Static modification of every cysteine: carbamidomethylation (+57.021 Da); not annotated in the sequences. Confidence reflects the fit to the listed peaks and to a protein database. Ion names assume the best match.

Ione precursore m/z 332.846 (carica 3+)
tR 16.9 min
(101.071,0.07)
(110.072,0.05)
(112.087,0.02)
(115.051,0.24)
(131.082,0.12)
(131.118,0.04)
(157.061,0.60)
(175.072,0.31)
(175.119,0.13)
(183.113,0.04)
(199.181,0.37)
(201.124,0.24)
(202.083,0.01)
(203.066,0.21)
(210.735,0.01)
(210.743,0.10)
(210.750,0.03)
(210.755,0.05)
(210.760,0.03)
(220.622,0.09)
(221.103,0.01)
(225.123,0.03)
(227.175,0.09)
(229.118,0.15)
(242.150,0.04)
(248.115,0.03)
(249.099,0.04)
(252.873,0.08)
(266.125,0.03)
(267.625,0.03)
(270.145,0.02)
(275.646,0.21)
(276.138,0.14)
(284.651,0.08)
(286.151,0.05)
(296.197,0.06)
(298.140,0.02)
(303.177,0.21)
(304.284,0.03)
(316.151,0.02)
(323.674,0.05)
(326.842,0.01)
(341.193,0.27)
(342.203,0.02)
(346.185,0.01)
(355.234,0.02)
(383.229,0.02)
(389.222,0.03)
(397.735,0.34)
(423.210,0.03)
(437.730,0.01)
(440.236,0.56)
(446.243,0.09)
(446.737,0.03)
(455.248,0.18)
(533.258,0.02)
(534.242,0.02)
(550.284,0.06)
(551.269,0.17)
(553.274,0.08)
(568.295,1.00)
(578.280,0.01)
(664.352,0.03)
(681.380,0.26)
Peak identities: 568.295 is y4 | 440.236 is y3 | 199.181 is internal-LI-CO | 397.735 is y6++ | 175.072 is a2 | 341.193 is y5++ | 681.380 is y5 | 201.124 is internal-DL-CO | 203.066 is b2 | 303.177 is y2 | 455.248 is y7++ | 551.269 is y4-NH3 | 229.118 is internal-DL | 276.138 is y4-NH3++ | 175.119 is y1 | 220.622 is y3++ | 446.243 is y7-H2O++ | 227.175 is internal-LI | 284.651 is y4++ | 101.071 is immonium Q | 550.284 is y4-H2O | 110.072 is immonium H | 286.151 is y2-NH3 | 242.150 is internal-IQ | 423.210 is y3-NH3 | 664.352 is y5-NH3 | 389.222 is y6-NH3++ | 266.125 is internal-QH | 446.737 is y7-NH3++ | 112.087 is immonium R-NH3 | 316.151 is b3 | 342.203 is internal-DLI | 298.140 is b3-H2O | 355.234 is internal-LIQ | 326.842 is parent-H2O+++
Sequence: SDLIQHQR
Confidence: firm, 99%
Other contenders: none
Mods: none; Chemical formula: C41H69N15O14; Calculated mass: 995.5148 Da; Bond coverage: 7 of 7; Precursor neutral mass: 995.516 Da; Residues the ladder does not order: none

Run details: Material from Homo sapiens was analysed. The sample: strain: U2OS; material: cells; method: Q Exactive HF; fraction: F1. Digestion protease: trypsin. MS2 fragmentation method: HCD.